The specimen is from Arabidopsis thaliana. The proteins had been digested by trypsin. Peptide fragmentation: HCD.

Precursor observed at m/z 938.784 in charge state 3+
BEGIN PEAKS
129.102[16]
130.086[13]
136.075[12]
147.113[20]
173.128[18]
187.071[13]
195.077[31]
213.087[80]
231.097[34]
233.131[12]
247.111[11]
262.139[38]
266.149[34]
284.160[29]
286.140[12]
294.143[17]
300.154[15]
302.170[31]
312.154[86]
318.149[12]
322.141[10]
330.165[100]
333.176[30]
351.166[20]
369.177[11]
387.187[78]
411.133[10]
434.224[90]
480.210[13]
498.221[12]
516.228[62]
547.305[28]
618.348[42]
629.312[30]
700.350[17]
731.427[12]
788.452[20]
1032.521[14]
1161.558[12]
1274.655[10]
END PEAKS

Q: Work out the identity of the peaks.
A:
b3 330.165
y4 434.224
b3-18 312.154
b2-18 213.087
b4 387.187
b5 516.228
y6 618.348
y2 262.139
b2 231.097
a3 302.170
b6 629.312
y3 333.176
y5 547.305
y1 147.113
y8 788.452
b7 700.350
y1-18 129.102
internal-GEL 300.154
y10 1032.521
y1-17 130.086
internal-GE 187.071
y11 1161.558
internal-AVM(ox) 318.149
internal-VGE 286.140
immonium Y 136.075
y7 731.427
b5-18 498.221
b4-18 369.177
internal-VM(ox) 247.111
internal-C(cam)SY 411.133
internal-SYA 322.141
y12 1274.655

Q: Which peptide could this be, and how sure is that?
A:
1. (ac)-STVGELAC(cam)SYAVM(ox)ILEDEGIAITADK 0.99

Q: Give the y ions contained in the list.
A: y1, y2, y3, y4, y5, y6, y7, y8, y10, y11 and y12.

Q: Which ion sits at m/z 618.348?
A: m/z 618.348 is assigned as y6, that is, the last 6 residues (AITADK), charge 1+.